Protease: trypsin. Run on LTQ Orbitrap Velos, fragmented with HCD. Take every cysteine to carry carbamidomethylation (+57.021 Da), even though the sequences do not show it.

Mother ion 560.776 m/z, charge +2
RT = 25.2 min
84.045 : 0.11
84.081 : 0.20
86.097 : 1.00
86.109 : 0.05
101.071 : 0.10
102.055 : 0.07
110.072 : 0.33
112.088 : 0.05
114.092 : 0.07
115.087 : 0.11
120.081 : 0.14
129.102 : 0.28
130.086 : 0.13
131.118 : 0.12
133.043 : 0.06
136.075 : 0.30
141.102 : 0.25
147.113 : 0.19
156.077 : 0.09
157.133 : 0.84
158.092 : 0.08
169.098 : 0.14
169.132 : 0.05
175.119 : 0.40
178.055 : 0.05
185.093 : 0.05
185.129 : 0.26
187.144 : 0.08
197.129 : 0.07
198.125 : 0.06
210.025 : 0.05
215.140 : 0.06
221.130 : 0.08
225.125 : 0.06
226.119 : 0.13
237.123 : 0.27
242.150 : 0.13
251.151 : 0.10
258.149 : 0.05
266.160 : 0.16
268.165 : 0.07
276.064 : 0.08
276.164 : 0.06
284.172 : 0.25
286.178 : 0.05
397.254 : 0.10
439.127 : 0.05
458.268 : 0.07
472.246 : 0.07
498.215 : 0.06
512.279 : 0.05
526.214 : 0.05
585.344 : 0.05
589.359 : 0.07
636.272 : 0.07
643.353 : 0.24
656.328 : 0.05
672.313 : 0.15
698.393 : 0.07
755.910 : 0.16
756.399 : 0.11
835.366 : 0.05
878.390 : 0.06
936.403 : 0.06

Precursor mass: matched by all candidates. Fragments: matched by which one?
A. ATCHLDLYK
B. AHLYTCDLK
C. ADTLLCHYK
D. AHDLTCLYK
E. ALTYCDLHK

E
Matches (b and y ions) = 1 for A, 1 for B, 1 for C, 1 for D and 9 for E.

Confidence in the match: very high, 99%
Peak labels: 84.081: imm K-NH3, 86.097: imm L/I, 110.072: imm H, 129.102: y1-H2O, 130.086: y1-NH3, 133.043: imm C(cam), 136.075: imm Y, 147.113: y1, 157.133: a2, 185.129: b2, 187.144: internal LT-CO, 197.129: internal LT-H2O, 215.140: internal LT, 251.151: internal LH, 266.160: y2-H2O, 268.165: b3-H2O, 276.064: internal CD, 284.172: y2, 286.178: b3, 397.254: y3, 439.127: internal YCD, 512.279: y4, 526.214: internal CDLH, 672.313: y5, 835.366: y6, 936.403: y7